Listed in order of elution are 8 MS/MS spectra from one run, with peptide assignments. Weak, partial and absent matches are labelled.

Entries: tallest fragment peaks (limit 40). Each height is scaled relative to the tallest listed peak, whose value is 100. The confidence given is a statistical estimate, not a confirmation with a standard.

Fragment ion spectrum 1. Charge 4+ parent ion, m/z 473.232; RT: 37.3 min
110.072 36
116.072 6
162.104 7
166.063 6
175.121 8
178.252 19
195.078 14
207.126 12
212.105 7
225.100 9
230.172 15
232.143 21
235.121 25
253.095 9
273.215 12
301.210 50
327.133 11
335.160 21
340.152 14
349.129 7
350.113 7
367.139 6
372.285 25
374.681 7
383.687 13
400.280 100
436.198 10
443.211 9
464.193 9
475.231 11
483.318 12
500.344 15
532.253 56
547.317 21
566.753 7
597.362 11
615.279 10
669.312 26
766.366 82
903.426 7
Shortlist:
1) [TMT6plex]-AVM[Oxidation]NPNDHPHGGGEGR (prob. 99%)
Chemical formula: C74[13C]4H121N26[15N]O26S
Backbone bonds with an ion: 13 of 15
Taxon: Desulfitobacterium hafniense
Neutral mass: 1888.899 Da
Identified fragments:
110.072 36 Imm-H
116.072 6 ?
162.104 7 ?
166.063 6 ?
175.121 8 y1
178.252 19 ?
195.078 14 ?
207.126 12 internal HP-CO
212.105 7 internal NP
225.100 9 internal DH-CO
230.172 15 intact tag
232.143 21 y2
235.121 25 internal HP
253.095 9 internal DH
273.215 12 a1
301.210 50 b1
327.133 11 internal PND
335.160 21 y7 2+
340.152 14 y10 3+
349.129 7 ?
350.113 7 ?
367.139 6 internal NDH
372.285 25 a2
374.681 7 y8-H2O 2+
383.687 13 y8 2+
400.280 100 b2
436.198 10 ?
443.211 9 y9-H2O 2+
464.193 9 internal PNDH
475.231 11 y5
483.318 12 b3-CH4SO
500.344 15 ?
532.253 56 y6
547.317 21 b3
566.753 7 y11 2+
597.362 11 b4-CH4SO
615.279 10 y12 2+
669.312 26 y7
766.366 82 y8
903.426 7 y9

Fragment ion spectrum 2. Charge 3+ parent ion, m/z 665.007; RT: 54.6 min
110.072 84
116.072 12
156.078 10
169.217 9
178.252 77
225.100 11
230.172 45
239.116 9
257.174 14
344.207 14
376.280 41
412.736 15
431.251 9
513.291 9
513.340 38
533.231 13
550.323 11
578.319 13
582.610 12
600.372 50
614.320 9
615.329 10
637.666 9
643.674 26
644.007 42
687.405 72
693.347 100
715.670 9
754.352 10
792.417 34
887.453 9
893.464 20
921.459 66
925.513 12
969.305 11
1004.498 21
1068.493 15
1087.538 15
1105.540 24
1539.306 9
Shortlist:
1) [TMT6plex]-SNFDVEM[Oxidation]THSSHK[TMT6plex] (prob. 99%)
Chemical formula: C79[13C]8H135N21[15N]2O28S
Backbone bonds with an ion: 11 of 12
Taxon: Desulfitobacterium hafniense
Neutral mass: 1991.999 Da
Identified fragments:
110.072 84 Imm-H
116.072 12 ?
156.078 10 ?
169.217 9 ?
178.252 77 ?
225.100 11 internal HS
230.172 45 intact tag
239.116 9 internal TH
257.174 14 y2 2+
344.207 14 y4 2+
376.280 41 y1
412.736 15 y5 2+
431.251 9 b2
513.291 9 ?
513.340 38 y2
533.231 13 ?
550.323 11 a3
578.319 13 b3
582.610 12 ?
600.372 50 y3
614.320 9 ?
615.329 10 ?
637.666 9 ?
643.674 26 precursor-CH4SO 3+
644.007 42 precursor-CH4SO 3+ isotope
687.405 72 y4
693.347 100 b4
715.670 9 ?
754.352 10 ?
792.417 34 b5
887.453 9 ?
893.464 20 a6
921.459 66 b6
925.513 12 y6
969.305 11 ?
1004.498 21 b7-CH4SO
1068.493 15 b7
1087.538 15 ?
1105.540 24 b8-CH4SO
1539.306 9 ?

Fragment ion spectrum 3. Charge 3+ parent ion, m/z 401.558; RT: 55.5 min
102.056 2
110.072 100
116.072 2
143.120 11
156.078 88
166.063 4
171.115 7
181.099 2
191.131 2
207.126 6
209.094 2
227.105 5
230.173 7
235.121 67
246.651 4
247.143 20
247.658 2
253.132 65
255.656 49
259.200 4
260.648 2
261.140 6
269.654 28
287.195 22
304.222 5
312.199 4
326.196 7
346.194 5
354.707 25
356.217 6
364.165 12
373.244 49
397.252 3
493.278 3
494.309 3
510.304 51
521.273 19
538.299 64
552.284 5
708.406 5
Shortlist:
1) [TMT6plex]-GNHLGLEPH (prob. 99%)
Chemical formula: C50[13C]4H84N15[15N]O15
Backbone bonds with an ion: 6 of 8
Taxon: Desulfitobacterium hafniense
Neutral mass: 1201.652 Da
Identified fragments:
102.056 2 Imm-E
110.072 100 Imm-H
116.072 2 ?
143.120 11 internal LG-CO
156.078 88 y1
166.063 4 ?
171.115 7 internal LG
181.099 2 ?
191.131 2 ?
207.126 6 ?
209.094 2 internal EP-H2O
227.105 5 internal EP
230.173 7 intact tag
235.121 67 y2-H2O
246.651 4 ?
247.143 20 ?
247.658 2 ?
253.132 65 y2
255.656 49 ?
259.200 4 a1
260.648 2 b3-H2O 2+
261.140 6 b3-NH3 2+
269.654 28 b3 2+
287.195 22 b1
304.222 5 ?
312.199 4 ?
326.196 7 b4 2+
346.194 5 b5-NH3 2+
354.707 25 b5 2+
356.217 6 ?
364.165 12 y3-H2O
373.244 49 a2
397.252 3 ?
493.278 3 ?
494.309 3 ?
510.304 51 a3
521.273 19 b3-NH3
538.299 64 b3
552.284 5 y5
708.406 5 b5

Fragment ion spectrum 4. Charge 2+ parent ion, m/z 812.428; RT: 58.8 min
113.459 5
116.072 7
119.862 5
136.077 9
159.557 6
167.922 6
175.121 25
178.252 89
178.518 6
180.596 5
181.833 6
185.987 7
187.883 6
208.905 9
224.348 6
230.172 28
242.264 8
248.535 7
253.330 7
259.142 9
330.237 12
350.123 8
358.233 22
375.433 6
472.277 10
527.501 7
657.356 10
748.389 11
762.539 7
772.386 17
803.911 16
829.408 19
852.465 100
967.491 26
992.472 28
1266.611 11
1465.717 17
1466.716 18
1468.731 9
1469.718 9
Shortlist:
1) [TMT6plex]-QNGQN[Deamidated]GYIATATR (prob. 99%)
Chemical formula: C65[13C]4H111N20[15N]O24
Backbone bonds with an ion: 7 of 12
Taxon: Desulfitobacterium hafniense
Neutral mass: 1622.841 Da
Identified fragments:
113.459 5 ?
116.072 7 ?
119.862 5 ?
136.077 9 Imm-Y
159.557 6 ?
167.922 6 ?
175.121 25 y1
178.252 89 ?
178.518 6 ?
180.596 5 ?
181.833 6 ?
185.987 7 ?
187.883 6 ?
208.905 9 ?
224.348 6 ?
230.172 28 intact tag
242.264 8 ?
248.535 7 ?
253.330 7 ?
259.142 9 y2-NH3
330.237 12 a1
350.123 8 ?
358.233 22 b1
375.433 6 ?
472.277 10 b2
527.501 7 ?
657.356 10 b4
748.389 11 ?
762.539 7 ?
772.386 17 b5
803.911 16 precursor-NH3 2+
829.408 19 b6
852.465 100 y8
967.491 26 y9
992.472 28 b7
1266.611 11 y12
1465.717 17 ?
1466.716 18 ?
1468.731 9 ?
1469.718 9 ?

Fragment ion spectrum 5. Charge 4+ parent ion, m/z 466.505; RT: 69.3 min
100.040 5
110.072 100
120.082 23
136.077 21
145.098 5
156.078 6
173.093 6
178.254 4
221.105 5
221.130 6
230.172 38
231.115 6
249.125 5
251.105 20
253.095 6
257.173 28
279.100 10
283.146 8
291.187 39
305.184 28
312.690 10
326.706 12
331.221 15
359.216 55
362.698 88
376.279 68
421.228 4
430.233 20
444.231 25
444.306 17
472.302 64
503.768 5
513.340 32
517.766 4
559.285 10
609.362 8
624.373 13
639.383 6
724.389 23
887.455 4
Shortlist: no peptide assigned
Neutral mass: 1861.991 Da

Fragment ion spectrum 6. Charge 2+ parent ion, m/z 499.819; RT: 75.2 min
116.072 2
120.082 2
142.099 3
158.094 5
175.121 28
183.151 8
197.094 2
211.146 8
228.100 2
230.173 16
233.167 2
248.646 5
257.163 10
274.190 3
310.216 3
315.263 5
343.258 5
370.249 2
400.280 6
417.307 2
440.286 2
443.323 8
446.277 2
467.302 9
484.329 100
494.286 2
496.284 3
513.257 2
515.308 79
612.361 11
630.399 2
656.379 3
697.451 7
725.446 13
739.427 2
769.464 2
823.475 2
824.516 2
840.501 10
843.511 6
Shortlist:
1) [TMT6plex]-LGDPIVR (prob. 99%)
Chemical formula: C42[13C]4H80N11[15N]O12
Backbone bonds with an ion: 6 of 6
Taxon: Desulfitobacterium hafniense
Neutral mass: 997.623 Da
Identified fragments:
116.072 2 ?
120.082 2 ?
142.099 3 ?
158.094 5 y1-NH3
175.121 28 y1
183.151 8 internal PI-CO
197.094 2 ?
211.146 8 internal PI
228.100 2 ?
230.173 16 intact tag
233.167 2 ?
248.646 5 ?
257.163 10 y2-NH3
274.190 3 y2
310.216 3 internal PIV
315.263 5 a1
343.258 5 b1
370.249 2 y3-NH3
400.280 6 b2
417.307 2 ?
440.286 2 ?
443.323 8 ?
446.277 2 ?
467.302 9 y4-NH3
484.329 100 y4
494.286 2 ?
496.284 3 ?
513.257 2 ?
515.308 79 b3
612.361 11 b4
630.399 2 ?
656.379 3 y6
697.451 7 a5
725.446 13 b5
739.427 2 ?
769.464 2 ?
823.475 2 ?
824.516 2 b6
840.501 10 ?
843.511 6 ?

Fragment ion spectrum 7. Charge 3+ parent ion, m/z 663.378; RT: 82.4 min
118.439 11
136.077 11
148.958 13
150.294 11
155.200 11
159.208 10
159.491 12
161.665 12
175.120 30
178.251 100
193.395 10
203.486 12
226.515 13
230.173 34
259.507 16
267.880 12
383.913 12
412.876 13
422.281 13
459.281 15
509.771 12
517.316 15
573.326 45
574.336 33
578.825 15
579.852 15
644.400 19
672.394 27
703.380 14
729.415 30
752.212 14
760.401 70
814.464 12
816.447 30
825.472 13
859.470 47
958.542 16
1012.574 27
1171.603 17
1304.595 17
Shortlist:
1) [TMT6plex]-TQNVGSLTVVGEGQTLR (prob. 99%)
Chemical formula: C81[13C]4H147N24[15N]O29
Backbone bonds with an ion: 12 of 16
Taxon: Desulfitobacterium hafniense
Neutral mass: 1987.112 Da
Identified fragments:
118.439 11 ?
136.077 11 ?
148.958 13 ?
150.294 11 ?
155.200 11 ?
159.208 10 ?
159.491 12 ?
161.665 12 ?
175.120 30 y1
178.251 100 ?
193.395 10 ?
203.486 12 ?
226.515 13 ?
230.173 34 intact tag
259.507 16 ?
267.880 12 ?
383.913 12 ?
412.876 13 ?
422.281 13 ?
459.281 15 b2
509.771 12 ?
517.316 15 y4
573.326 45 b3
574.336 33 y5
578.825 15 ?
579.852 15 ?
644.400 19 a4
672.394 27 b4
703.380 14 y6
729.415 30 b5
752.212 14 ?
760.401 70 y7
814.464 12 ?
816.447 30 b6
825.472 13 ?
859.470 47 y8
958.542 16 y9
1012.574 27 b8-H2O
1171.603 17 ?
1304.595 17 ?

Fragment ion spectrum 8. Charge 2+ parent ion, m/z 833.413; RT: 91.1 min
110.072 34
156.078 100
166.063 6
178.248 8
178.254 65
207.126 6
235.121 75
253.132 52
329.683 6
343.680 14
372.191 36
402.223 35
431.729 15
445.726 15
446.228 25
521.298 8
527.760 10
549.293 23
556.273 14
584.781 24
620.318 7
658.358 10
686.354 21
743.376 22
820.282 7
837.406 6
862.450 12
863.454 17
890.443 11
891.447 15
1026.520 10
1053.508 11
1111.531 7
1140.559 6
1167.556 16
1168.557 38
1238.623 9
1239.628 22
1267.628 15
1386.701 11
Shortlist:
1) [TMT6plex]-GDFHGFYGGVFPH (prob. 99%)
Chemical formula: C78[13C]4H105N18[15N]O19
Backbone bonds with an ion: 9 of 12
Taxon: Desulfitobacterium hafniense
Neutral mass: 1664.811 Da
Identified fragments:
110.072 34 Imm-H
156.078 100 y1
166.063 6 ?
178.248 8 ?
178.254 65 ?
207.126 6 ?
235.121 75 y2-H2O
253.132 52 y2
329.683 6 ?
343.680 14 ?
372.191 36 ?
402.223 35 b2
431.729 15 ?
445.726 15 b6 2+
446.228 25 ?
521.298 8 a3
527.760 10 ?
549.293 23 b3
556.273 14 ?
584.781 24 ?
620.318 7 ?
658.358 10 a4
686.354 21 b4
743.376 22 b5
820.282 7 ?
837.406 6 ?
862.450 12 a6
863.454 17 ?
890.443 11 b6
891.447 15 ?
1026.520 10 ?
1053.508 11 b7
1111.531 7 ?
1140.559 6 ?
1167.556 16 b9
1168.557 38 ?
1238.623 9 ?
1239.628 22 ?
1267.628 15 ?
1386.701 11 ?

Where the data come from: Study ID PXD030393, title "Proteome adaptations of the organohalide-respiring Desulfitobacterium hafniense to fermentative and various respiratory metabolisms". The sample was taken from Desulfitobacterium hafniense DCB-2. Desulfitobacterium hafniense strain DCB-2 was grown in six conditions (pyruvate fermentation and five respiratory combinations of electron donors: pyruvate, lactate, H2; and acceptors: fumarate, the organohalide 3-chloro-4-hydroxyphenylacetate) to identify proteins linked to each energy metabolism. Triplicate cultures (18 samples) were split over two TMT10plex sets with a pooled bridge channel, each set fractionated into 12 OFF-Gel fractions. Digestion of the proteins employed trypsin. The measurements used Orbitrap Fusion Lumos as the mass spectrometer and HCD for fragmentation.